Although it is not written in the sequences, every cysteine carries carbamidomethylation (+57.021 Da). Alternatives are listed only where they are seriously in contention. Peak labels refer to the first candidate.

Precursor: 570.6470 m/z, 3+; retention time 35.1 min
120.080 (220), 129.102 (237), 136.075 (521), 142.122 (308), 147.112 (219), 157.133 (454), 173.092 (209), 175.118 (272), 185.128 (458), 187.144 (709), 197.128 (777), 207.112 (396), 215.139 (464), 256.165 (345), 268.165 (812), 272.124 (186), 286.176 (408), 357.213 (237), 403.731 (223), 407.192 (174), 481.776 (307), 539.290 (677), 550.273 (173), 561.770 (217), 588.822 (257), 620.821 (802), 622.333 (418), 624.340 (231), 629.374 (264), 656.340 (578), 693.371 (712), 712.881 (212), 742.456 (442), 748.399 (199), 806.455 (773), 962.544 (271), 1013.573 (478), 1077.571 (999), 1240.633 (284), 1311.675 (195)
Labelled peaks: 1077.571 [y10], 268.165 [b3-H2O], 620.821 [y11^2+], 197.128 [b2-H2O], 806.455 [y7], 693.371 [y6], 187.144 [a2], 539.290 [y10^2+], 656.340 [y12^2+], 136.075 [immonium Y], 1013.573 [y10-CH4SO], 215.139 [b2], 185.128 [internal AI], 157.133 [internal AI-CO], 742.456 [y7-CH4SO], 622.333 [y5], 286.176 [b3], 256.165 [internal AIA], 481.776 [y9^2+], 1240.633 [y11], 175.118 [y1], 962.544 [y9], 629.374 [y6-CH4SO], 588.822 [y11-CH4SO^2+], 357.213 [internal TAIA], 624.340 [y12-CH4SO^2+], 403.731 [y7^2+], 712.881 [y13^2+], 173.092 [internal TA], 1311.675 [y12], 272.124 [internal N[+0.9840]GV]
Ranked matches:
* ITAIAYN[+0.9840]GVLAAM[+15.9949]TKR (99%)
Modified residues: deamidation on N7 and oxidation on M13
Elemental formula: C75H128N20O23S
Monoisotopic mass: 1708.9182 Da
Precursor error: +0.6 ppm
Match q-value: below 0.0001
Observed mass: 1708.919 Da
Residues whose order the peaks leave open: I1-T2, G8-V9, A12-K15

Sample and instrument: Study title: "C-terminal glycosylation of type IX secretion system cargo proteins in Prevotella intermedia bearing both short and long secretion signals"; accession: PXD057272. This one is from Prevotella intermedia ATCC 25611 = DSM 20706. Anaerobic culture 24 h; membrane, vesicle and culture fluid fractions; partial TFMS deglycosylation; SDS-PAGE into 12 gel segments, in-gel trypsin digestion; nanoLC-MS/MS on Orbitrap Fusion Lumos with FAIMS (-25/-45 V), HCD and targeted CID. The proteins had been digested by trypsin. Instrument = Orbitrap Fusion Lumos.